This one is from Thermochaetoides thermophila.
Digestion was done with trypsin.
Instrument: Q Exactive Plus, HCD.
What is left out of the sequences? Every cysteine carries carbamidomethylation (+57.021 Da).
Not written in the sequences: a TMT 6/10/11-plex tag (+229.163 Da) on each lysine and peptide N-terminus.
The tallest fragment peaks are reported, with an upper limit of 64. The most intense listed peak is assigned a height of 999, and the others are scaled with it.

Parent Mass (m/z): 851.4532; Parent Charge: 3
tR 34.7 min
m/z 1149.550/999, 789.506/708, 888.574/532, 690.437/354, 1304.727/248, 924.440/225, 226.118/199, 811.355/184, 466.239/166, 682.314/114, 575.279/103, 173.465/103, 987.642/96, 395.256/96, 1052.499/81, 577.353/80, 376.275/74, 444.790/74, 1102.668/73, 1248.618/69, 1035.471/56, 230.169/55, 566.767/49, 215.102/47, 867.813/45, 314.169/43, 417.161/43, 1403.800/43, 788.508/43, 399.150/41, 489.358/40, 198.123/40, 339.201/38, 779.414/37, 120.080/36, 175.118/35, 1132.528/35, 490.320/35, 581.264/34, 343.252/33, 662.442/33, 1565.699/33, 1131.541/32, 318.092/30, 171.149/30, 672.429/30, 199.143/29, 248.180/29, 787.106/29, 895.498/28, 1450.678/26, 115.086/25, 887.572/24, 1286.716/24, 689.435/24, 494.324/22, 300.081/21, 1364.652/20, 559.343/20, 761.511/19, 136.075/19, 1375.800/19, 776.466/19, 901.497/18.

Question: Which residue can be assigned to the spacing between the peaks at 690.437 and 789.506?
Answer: The residue mass of valine (V) is 99.068, which matches the gap of 99.069.

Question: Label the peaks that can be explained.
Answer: [(175.118, "y1"), (466.239, "y4"), (581.264, "y5"), (682.314, "y6"), (811.355, "y7"), (924.440, "y8"), (1052.499, "y9"), (1149.550, "y10"), (575.279, "y10(2+)"), (1248.618, "y11"), (1450.678, "y13"), (1565.699, "y14"), (343.252, "b1"), (490.320, "b2"), (577.353, "b3"), (690.437, "b4"), (789.506, "b5"), (888.574, "b6"), (987.642, "b7"), (1102.668, "b8"), (1304.727, "b10"), (1403.800, "b11"), (1035.471, "y9-NH3"), (1131.541, "y10-H2O"), (1132.528, "y10-NH3"), (566.767, "y10-NH3(2+)"), (559.343, "b3-H2O"), (672.429, "b4-H2O"), (1286.716, "b10-H2O"), (662.442, "a4"), (761.511, "a5"), (1375.800, "a11"), (171.149, "int. VV-CO"), (198.123, "int. PQ-CO"), (199.143, "int. VV"), (215.102, "int. VD"), (226.118, "int. PQ"), (300.081, "int. DSD-H2O"), (314.169, "int. VVD"), (318.092, "int. DSD"), (339.201, "int. PQI"), (417.161, "int. VDSD"), (120.080, "imm F"), (230.169, "tag ion")]

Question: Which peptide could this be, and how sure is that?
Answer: LFSIVVVDSDVPQIETDSFGR
Reliability: confident, 99%
Other contenders: nothing close

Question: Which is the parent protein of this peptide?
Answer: Large ribosomal subunit protein mL38 (CTHT_0028920, G0S7V2, Chaetomium thermophilum), residues 289 to 309.

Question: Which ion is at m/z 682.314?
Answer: The ion observed at m/z 682.314 is y6. It represents the last 6 residues (TDSFGR), charge 1+.

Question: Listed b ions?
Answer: b1, b2, b3, b4, b5, b6, b7, b8, b10 and b11.

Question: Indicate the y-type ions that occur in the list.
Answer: y1, y4, y5, y6, y7, y8, y9, y10, y11, y13 and y14.